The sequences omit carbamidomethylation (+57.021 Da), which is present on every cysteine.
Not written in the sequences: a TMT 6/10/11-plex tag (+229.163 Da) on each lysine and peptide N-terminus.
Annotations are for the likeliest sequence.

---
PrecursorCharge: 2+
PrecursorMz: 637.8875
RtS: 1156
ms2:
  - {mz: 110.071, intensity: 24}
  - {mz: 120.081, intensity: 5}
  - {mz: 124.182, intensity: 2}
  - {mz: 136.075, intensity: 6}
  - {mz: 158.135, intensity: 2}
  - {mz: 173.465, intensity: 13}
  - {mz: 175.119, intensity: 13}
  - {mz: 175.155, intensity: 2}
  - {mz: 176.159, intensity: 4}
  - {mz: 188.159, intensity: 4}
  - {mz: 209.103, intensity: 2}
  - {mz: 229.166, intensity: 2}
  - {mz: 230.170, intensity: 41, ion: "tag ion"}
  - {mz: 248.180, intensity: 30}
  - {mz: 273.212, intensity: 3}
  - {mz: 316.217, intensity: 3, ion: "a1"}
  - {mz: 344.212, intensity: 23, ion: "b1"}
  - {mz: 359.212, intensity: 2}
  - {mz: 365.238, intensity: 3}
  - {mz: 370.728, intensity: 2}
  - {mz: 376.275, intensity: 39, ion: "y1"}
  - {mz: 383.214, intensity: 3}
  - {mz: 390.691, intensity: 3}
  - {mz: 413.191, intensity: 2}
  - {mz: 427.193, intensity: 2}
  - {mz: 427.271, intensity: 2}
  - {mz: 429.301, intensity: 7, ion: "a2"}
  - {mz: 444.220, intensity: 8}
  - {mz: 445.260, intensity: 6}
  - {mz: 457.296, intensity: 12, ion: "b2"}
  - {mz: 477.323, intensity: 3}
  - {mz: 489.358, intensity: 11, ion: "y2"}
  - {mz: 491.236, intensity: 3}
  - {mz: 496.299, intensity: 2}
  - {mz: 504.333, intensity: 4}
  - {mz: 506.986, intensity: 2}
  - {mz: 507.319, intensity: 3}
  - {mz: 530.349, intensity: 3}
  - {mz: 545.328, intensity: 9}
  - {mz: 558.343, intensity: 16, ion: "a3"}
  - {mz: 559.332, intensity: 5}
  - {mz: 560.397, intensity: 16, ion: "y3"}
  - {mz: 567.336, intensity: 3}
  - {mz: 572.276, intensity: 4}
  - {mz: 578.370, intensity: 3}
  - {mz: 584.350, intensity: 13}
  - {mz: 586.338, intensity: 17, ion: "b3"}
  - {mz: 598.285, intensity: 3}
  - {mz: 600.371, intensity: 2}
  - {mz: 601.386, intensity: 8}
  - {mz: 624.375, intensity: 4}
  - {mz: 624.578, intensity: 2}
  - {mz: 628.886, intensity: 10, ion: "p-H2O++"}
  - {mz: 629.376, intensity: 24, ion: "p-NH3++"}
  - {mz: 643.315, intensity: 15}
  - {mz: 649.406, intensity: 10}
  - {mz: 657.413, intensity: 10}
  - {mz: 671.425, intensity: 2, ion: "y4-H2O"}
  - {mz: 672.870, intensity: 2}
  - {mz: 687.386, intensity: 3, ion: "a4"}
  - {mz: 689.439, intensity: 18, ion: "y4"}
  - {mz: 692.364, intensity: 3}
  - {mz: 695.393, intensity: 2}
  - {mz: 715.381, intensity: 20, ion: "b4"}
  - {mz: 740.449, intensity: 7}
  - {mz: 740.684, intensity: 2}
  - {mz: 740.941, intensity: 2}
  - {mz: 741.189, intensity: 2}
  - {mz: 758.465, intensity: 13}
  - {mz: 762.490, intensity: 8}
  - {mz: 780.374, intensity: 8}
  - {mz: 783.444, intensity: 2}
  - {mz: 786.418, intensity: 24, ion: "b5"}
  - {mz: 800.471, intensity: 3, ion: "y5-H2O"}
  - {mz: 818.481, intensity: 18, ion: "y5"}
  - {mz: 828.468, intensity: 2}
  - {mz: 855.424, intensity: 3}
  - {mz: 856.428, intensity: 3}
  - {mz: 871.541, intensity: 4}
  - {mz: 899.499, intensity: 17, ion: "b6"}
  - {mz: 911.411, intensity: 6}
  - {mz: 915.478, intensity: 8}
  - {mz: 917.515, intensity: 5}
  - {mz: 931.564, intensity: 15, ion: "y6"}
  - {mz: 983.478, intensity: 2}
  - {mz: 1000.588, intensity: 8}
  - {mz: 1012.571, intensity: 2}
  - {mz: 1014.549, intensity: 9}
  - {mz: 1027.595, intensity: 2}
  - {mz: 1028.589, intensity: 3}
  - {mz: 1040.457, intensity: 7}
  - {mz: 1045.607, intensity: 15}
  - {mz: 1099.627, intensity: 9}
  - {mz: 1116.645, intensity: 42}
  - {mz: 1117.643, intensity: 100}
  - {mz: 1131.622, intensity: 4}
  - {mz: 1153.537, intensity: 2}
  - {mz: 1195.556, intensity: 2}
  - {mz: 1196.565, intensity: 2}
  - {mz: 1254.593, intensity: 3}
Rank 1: NLEEAIK - 0.99
Mods: only the fixed ones | Molecular formula: C51[13C]8H101N11[15N]2O17 | Calculated mass: 1273.7647 Da | Matched intensity: 38% | Backbone bonds with an ion: 6 of 6 | From protein: peptidylprolyl isomerase (CTHT_0046150, G0S9J9) | Protein positions: 340-346 | Organism: Chaetomium thermophilum | Order not shown by the fragments: none

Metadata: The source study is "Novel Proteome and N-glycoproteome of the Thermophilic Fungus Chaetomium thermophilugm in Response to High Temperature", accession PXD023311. Sample organism: Thermochaetoides thermophila. Sample details: strain: CGMCC 3.17990; material: mycelium; medium: CCM medium; time: 3 days growth; temperature: 30, 50 and 55 °C mixed in one TMT set; fraction: 12. Proteins were digested with trypsin. Instrument used: Q Exactive Plus. Fragmentation used: HCD.